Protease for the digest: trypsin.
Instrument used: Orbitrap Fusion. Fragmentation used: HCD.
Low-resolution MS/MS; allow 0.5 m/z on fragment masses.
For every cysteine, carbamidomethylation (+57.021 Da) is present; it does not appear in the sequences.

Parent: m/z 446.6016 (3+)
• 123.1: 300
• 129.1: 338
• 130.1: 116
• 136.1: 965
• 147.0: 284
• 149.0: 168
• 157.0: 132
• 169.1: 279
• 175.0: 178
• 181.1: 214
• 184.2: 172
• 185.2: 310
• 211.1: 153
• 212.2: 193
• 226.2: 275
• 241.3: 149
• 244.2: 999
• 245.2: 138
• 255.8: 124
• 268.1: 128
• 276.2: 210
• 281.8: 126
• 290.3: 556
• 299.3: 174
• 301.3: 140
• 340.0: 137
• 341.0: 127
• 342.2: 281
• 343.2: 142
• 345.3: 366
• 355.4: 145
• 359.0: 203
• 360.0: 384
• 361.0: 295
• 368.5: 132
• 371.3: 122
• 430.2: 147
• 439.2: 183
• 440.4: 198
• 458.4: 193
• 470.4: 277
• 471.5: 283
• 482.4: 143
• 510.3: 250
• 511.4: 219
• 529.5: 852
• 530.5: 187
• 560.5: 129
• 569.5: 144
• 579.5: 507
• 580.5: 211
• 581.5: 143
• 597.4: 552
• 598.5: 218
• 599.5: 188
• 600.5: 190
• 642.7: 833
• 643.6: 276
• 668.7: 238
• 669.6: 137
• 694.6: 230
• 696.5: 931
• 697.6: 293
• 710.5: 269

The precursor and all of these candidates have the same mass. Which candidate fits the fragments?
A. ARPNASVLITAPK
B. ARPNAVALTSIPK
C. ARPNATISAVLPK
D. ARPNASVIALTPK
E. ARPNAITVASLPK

The peptide is ARPNASVIALTPK (D). b and y ions that find a matching peak: 11 for A, 6 for B, 5 for C, 14 for D and 5 for E.

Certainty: 0.99
Peak labels: 244.2 = y2 | 696.5 = b7 | 529.5 = y5 | 642.7 = y6 | 290.3 = b6-H2O^2+ | 597.4 = b6 | 345.3 = y3 | 129.1 = y1-H2O | 697.6 = b7 M+1 | 147.0 = y1 | 643.6 = y6 M+1 | 510.3 = b5 | 598.5 = b6 M+1 | 458.4 = y4 | 530.5 = y5 M+1 | 439.2 = b4 | 299.3 = b6^2+ | 255.8 = b5^2+ | 371.3 = y7^2+